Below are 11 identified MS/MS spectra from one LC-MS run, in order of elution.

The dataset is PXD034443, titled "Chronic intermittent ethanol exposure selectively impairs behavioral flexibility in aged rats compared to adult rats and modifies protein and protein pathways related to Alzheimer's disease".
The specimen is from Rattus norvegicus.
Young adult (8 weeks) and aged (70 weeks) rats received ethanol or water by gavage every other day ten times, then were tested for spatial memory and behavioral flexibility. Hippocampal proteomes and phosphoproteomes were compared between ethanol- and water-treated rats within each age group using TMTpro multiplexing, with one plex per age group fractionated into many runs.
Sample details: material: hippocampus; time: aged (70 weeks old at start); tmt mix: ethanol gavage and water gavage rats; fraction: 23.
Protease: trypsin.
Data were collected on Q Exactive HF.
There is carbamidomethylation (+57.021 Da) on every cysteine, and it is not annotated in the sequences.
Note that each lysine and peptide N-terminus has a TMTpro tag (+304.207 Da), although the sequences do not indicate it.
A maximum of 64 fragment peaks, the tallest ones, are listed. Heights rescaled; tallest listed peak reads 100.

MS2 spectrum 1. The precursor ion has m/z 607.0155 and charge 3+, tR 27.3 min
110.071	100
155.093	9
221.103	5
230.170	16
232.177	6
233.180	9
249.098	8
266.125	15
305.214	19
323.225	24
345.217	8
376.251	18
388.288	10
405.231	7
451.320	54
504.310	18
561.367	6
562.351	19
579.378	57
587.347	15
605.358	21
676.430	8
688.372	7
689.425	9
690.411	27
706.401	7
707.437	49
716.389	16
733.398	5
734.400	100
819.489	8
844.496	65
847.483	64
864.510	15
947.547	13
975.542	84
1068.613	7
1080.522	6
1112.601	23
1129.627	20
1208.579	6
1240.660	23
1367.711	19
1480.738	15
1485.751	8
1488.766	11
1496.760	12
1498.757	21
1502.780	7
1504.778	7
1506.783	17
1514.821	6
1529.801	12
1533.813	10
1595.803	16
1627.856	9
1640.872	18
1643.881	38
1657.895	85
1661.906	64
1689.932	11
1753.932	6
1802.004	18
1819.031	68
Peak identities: imm H 110.071, int. QH 266.125, cleaved tag 305.214, b(1) 376.251, y(1) 451.320, b(2) 504.310, y(2)-H2O 561.367, y(2)-NH3 562.351, y(2) 579.378, b(3)-H2O 587.347, b(3) 605.358, y(3)-H2O 689.425, y(3)-NH3 690.411, a(4) 706.401, y(3) 707.437, b(4)-H2O 716.389, b(4) 734.400, a(5) 819.489, y(4) 844.496, b(5) 847.483, a(6) 947.547, b(6) 975.542, y(6)-NH3 1068.613, b(7) 1112.601, b(8) 1240.660, p 1819.031
Top hit: AQTELQHQQK - 99%

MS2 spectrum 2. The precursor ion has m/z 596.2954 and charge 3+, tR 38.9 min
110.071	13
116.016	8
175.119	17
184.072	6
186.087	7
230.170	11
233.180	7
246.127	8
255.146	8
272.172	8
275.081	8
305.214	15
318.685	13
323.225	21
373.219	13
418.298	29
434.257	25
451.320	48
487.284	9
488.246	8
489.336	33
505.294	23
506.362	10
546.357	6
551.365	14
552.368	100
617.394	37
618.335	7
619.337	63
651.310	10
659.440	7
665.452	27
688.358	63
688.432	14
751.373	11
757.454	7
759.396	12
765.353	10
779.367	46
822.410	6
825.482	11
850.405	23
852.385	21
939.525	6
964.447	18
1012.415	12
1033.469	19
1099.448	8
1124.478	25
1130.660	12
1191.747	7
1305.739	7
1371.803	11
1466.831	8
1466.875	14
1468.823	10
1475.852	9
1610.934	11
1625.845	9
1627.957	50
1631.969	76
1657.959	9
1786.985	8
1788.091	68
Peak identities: y(1) 175.119, y(2)-NH3 255.146, y(2) 272.172, cleaved tag 305.214, y(3) 373.219, b(1) 418.298, y(4) 488.246, b(2) 489.336, b(3) 617.394, y(5) 651.310, b(4) 688.432, b(5)-H2O 757.454, y(6) 765.353, y(7) 852.385, y(8) 1012.415, y(9) 1099.448
Top hit: LAQASCSNYDTPR - 99%

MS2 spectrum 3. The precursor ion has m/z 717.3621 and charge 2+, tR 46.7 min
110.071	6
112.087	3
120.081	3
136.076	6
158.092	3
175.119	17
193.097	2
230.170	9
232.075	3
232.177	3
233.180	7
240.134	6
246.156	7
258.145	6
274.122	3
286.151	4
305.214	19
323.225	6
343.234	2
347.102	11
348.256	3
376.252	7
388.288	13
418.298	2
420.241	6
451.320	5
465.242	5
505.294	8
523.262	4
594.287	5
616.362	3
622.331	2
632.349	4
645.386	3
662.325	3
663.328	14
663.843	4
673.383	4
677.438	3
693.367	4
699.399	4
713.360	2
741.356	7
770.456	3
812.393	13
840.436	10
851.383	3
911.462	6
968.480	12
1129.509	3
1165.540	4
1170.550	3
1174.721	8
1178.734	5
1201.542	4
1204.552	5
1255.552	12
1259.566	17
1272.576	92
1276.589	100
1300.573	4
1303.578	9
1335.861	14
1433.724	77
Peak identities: imm R-NH3 112.087, imm F 120.081, imm Y 136.076, y(1)-NH3 158.092, y(1) 175.119, y(2)-NH3 286.151, cleaved tag 305.214, b(1) 465.242, y(4) 523.262, b(2) 594.287, y(5) 622.331, y(6) 693.367, a(3) 713.360, b(3) 741.356, b(4) 812.393, y(7) 840.436, b(5) 911.462, b(6) 968.480, p 1433.724
Top hit: CEFAVGYQR - 99%

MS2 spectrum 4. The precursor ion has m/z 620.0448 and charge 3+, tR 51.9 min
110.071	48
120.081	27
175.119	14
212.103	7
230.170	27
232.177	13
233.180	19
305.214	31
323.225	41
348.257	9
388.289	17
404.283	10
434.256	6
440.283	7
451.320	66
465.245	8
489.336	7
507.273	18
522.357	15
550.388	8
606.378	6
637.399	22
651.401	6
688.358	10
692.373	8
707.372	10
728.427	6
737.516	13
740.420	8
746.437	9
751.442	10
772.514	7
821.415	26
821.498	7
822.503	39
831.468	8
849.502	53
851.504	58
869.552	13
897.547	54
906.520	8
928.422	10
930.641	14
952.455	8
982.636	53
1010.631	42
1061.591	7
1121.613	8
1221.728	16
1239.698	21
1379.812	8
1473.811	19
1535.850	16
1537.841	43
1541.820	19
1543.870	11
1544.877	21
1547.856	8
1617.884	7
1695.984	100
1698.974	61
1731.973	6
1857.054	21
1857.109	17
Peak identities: cleaved tag 305.214, y(1) 451.320, y(2) 637.399, b(1) 737.516, y(3) 751.442, y(4)-NH3 831.468, a(2) 869.552, b(2) 897.547, a(3) 982.636, b(3) 1010.631, y(6) 1121.613, b(5) 1221.728
Top hit: KCIPNWK - 99%

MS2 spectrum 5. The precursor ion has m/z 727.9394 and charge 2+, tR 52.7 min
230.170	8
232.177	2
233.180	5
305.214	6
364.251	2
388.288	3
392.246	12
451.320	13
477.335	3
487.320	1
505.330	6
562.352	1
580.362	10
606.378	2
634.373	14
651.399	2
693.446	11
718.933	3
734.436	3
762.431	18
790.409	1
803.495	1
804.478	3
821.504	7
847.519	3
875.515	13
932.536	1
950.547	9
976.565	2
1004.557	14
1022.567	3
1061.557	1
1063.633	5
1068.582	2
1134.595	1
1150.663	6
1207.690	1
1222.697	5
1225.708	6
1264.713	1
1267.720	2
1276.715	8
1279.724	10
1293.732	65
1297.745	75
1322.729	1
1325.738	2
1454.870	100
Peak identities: cleaved tag 305.214, a(1) 364.251, b(1) 392.246, y(1) 451.320, a(2) 477.335, b(2)-H2O 487.320, b(2) 505.330, y(2)-H2O 562.352, y(2) 580.362, a(3) 606.378, b(3) 634.373, y(3) 693.446, p-H2O 2+ 718.933, a(4) 734.436, b(4) 762.431, y(4)-H2O 803.495, y(4)-NH3 804.478, y(4) 821.504, a(5) 847.519, b(5) 875.515, y(5)-H2O 932.536, y(5) 950.547, a(6) 976.565, b(6) 1004.557, y(6) 1063.633, p 1454.870
Top hit: SIEQLEK - 99%

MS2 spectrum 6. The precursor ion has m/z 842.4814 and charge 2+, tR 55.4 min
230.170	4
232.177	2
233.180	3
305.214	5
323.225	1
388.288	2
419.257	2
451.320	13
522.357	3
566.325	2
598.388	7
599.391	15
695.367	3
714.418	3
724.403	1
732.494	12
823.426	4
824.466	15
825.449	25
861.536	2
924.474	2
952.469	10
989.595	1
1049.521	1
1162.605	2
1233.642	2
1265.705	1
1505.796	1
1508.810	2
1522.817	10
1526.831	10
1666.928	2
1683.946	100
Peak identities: cleaved tag 305.214, b(1) 419.257, y(1) 451.320, y(2) 522.357, b(2) 566.325, b(3) 695.367, y(4) 732.494, b(4) 823.426, y(5) 861.536, a(5) 924.474, b(5) 952.469, y(6) 989.595, b(6) 1049.521, b(7) 1162.605, b(8) 1233.642, y(8) 1265.705, p 1683.946
Top hit: NFEQEPLAK - 99%

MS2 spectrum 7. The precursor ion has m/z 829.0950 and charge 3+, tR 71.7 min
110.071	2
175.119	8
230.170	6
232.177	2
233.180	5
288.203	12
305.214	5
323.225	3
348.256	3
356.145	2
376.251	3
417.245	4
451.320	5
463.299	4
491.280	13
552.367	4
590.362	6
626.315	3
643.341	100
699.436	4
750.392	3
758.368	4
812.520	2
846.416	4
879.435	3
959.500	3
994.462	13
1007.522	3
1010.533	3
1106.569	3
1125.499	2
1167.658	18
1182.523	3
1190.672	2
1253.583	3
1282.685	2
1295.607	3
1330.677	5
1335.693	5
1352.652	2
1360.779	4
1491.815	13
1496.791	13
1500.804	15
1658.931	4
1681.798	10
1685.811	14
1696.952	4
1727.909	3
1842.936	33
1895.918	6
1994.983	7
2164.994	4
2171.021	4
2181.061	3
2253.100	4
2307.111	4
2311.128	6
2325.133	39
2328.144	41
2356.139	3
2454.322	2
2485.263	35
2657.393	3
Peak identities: y(1) 175.119, y(2) 288.203, cleaved tag 305.214, int. PEE 356.145, y(3) 417.245, a(1) 463.299, b(2) 590.362, y(5)-NH3 626.315, y(5) 643.341, b(3) 750.392, y(6) 758.368, b(4) 879.435, b(5) 994.462, b(6) 1125.499, b(7) 1182.523, y(7) 1190.672, b(8) 1295.607, y(9) 1360.779, y(10) 1491.815, b(9) 1727.909, b(10) 1842.936, y(13) 1895.918, y(14) 1994.983, b(13)-NH3 2181.061, p 2485.263
Top hit: WVCEDMGLKDPEELR - 99%

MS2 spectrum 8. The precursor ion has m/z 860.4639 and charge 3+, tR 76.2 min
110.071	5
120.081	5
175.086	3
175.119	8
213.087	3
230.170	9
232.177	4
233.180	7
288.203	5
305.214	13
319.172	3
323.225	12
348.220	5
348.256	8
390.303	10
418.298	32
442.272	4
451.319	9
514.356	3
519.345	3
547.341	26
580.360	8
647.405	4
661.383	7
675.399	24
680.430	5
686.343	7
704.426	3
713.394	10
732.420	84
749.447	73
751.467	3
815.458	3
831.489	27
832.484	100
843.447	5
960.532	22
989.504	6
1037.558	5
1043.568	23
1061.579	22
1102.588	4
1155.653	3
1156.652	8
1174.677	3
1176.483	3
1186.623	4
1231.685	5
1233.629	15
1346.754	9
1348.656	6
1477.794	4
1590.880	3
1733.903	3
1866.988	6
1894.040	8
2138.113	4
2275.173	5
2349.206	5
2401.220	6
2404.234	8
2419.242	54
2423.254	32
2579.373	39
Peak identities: imm H 110.071, imm F 120.081, y(1) 175.119, y(2) 288.203, cleaved tag 305.214, b(1) 442.272, b(3) 686.343, y(6) 713.394, y(8) 989.504, y(9) 1102.588, y(10) 1233.629, b(6) 1346.754, y(11) 1348.656, b(7) 1477.794, b(8) 1590.880, b(10) 1866.988, y(13) 1894.040, y(15) 2138.113, b(14)-NH3 2275.173, p 2579.373
Top hit: HEDLKDMLEFPAQELR - 90%

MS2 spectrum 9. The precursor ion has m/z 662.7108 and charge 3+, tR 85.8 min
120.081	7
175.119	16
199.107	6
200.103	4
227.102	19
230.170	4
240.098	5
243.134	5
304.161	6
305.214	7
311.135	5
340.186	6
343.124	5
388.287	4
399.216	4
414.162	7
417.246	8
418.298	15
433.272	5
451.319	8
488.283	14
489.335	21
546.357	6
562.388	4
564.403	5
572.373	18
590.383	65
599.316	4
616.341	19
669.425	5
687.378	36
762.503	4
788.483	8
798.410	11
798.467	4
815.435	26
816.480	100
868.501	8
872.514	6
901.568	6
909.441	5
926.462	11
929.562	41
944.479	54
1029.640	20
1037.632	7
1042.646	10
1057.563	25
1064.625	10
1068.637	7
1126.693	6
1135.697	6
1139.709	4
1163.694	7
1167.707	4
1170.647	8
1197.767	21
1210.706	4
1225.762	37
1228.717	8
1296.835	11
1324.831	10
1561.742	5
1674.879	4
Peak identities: y(1) 175.119, int. TP 199.107, int. QA 200.103, int. PE 227.102, int. EL 243.134, y(2) 304.161, cleaved tag 305.214, int. PEL 340.186, y(7)-H2O 2+ 399.216, y(3) 417.246, b(1) 418.298, y(4) 488.283, b(2) 489.335, a(3) 562.388, b(3)-H2O 572.373, b(3) 590.383, y(5)-NH3 599.316, y(5) 616.341, b(4)-H2O 669.425, y(6) 687.378, a(5) 788.483, y(7)-NH3 798.410, b(5)-H2O 798.467, y(7) 815.435, b(5) 816.480, a(6) 901.568, y(8)-H2O 926.462, b(6) 929.562, y(8) 944.479, b(7) 1042.646, y(9) 1057.563, y(10) 1170.647
Top hit: LATPELLEQAQALER - 99%

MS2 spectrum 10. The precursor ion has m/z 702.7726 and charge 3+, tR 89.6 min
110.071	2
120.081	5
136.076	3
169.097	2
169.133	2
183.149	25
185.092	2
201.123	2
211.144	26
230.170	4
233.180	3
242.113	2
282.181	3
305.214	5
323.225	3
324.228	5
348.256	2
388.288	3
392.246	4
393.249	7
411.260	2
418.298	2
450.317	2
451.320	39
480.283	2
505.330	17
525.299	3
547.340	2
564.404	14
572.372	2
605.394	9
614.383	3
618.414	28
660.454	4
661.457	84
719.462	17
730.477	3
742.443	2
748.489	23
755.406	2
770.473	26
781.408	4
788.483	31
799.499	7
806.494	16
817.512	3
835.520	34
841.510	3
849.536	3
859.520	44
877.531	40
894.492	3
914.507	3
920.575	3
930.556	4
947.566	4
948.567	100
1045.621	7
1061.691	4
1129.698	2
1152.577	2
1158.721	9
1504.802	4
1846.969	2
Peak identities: int. AP 169.097, int. PL-CO 183.149, int. SP 185.092, int. IS 201.123, int. PL 211.144, int. APL 282.181, cleaved tag 305.214, int. PLI 324.228, b(1) 392.246, int. PLIS 411.260, y(1) 451.320, b(2) 505.330, y(2) 564.404, b(3) 618.414, y(3) 661.457, b(4) 719.462, y(4)-H2O 730.477, y(4) 748.489, b(5)-H2O 788.483, b(5) 806.494, y(5)-H2O 817.512, y(5) 835.520, a(6) 849.536, b(6)-H2O 859.520, b(6) 877.531, a(7) 920.575, b(7)-H2O 930.556, b(7) 948.567, b(8) 1045.621, y(7) 1061.691
Top hit: SIITSAAPLISSPLK - 99%

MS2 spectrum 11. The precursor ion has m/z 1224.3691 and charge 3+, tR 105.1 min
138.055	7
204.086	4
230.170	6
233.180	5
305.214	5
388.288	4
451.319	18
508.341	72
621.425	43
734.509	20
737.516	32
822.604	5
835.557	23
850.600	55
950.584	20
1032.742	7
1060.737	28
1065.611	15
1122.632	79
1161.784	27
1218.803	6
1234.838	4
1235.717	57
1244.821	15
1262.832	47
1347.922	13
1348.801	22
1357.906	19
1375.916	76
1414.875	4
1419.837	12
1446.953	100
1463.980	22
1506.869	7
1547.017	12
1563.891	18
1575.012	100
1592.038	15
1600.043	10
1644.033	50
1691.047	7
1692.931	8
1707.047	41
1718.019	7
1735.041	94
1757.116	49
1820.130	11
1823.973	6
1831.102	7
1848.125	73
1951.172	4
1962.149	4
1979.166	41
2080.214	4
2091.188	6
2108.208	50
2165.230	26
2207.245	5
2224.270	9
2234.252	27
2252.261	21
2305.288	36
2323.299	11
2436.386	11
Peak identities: cleaved tag 305.214, y(1) 451.319, y(2) 508.341, y(3) 621.425, y(4) 734.509, b(1) 737.516, a(2) 822.604, y(5) 835.557, b(2) 850.600, y(6) 950.584, a(4) 1032.742, b(4) 1060.737, y(7) 1065.611, y(8) 1122.632, b(5) 1161.784, a(6) 1234.838, y(9) 1235.717, b(6)-H2O 1244.821, b(6) 1262.832, a(7) 1347.922, y(10) 1348.801, b(7)-H2O 1357.906, b(7) 1375.916, y(11) 1419.837, b(8) 1446.953, y(12) 1506.869, a(9) 1547.017, y(13) 1563.891, b(9) 1575.012, y(14) 1692.931, a(10) 1707.047, b(10)-NH3 1718.019, b(10) 1735.041, a(11) 1820.130, y(15) 1823.973, b(11)-NH3 1831.102, b(11) 1848.125, a(12) 1951.172, b(12)-NH3 1962.149, b(12) 1979.166, a(13) 2080.214, b(13)-NH3 2091.188, b(13) 2108.208, b(14) 2165.230, a(15) 2224.270, b(15)-H2O 2234.252, b(15) 2252.261, b(16)-H2O 2305.288, b(16) 2323.299, b(17) 2436.386
Top hit: KLPLTTLAQCLMEGSAILGDDTLLGK - 99%